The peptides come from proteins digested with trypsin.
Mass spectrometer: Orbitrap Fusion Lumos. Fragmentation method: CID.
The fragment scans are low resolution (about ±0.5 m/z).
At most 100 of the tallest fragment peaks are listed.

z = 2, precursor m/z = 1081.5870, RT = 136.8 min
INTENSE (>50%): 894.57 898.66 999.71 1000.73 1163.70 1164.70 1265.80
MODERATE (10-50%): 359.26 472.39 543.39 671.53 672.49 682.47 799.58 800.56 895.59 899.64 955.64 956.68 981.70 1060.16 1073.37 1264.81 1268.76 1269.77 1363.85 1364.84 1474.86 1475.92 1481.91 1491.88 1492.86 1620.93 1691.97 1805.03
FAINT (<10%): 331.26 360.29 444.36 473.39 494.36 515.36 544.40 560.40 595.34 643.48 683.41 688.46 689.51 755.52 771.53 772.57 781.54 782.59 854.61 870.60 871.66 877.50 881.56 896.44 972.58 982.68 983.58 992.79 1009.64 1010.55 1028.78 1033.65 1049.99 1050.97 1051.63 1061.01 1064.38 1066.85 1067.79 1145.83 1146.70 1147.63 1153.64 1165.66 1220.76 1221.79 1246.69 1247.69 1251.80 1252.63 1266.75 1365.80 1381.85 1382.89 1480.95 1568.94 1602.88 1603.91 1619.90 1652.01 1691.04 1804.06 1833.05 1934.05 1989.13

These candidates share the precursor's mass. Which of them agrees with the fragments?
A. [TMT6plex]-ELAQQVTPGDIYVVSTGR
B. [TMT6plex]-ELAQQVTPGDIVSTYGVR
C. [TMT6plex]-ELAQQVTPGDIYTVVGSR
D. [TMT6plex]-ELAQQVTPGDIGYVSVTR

Candidate B. b and y ions with a match: 22 for A, 26 for B, 22 for C and 22 for D.

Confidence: 0.99
Fragment ions: 359.26 -> b_1 | 360.29 -> b_1 M+1 | 444.36 -> a_2 | 472.39 -> b_2 | 473.39 -> b_2 M+1 | 494.36 -> y_4 | 543.39 -> b_3 | 544.40 -> b_3 M+1 | 595.34 -> y_5 | 643.48 -> a_4 | 671.53 -> b_4 | 672.49 -> b_4 M+1 | 682.47 -> y_6 | 683.41 -> y_6 M+1 | 771.53 -> a_5 | 799.58 -> b_5 | 800.56 -> b_5 M+1 | 870.60 -> a_6 | 881.56 -> b_6-NH3 | 894.57 -> y_8 | 898.66 -> b_6 | 899.64 -> b_6 M+1 | 981.70 -> b_7-H2O | 999.71 -> b_7 | 1009.64 -> y_9 | 1145.83 -> y_11-H2O | 1146.70 -> y_11-NH3 | 1147.63 -> y_11-NH3 M+1 | 1153.64 -> b_9 | 1163.70 -> y_11 | 1246.69 -> y_12-H2O | 1247.69 -> y_12-NH3 | 1251.80 -> b_10-NH3 | 1264.81 -> y_12 | 1268.76 -> b_10 | 1363.85 -> y_13 | 1364.84 -> b_11-NH3 | 1365.80 -> b_11-NH3 M+1 | 1381.85 -> b_11 | 1474.86 -> y_14-NH3 | 1475.92 -> y_14-NH3 M+1 | 1480.95 -> b_12 | 1491.88 -> y_14 | 1602.88 -> y_15-NH3 | 1619.90 -> y_15 | 1652.01 -> b_14-NH3 | 1691.04 -> y_16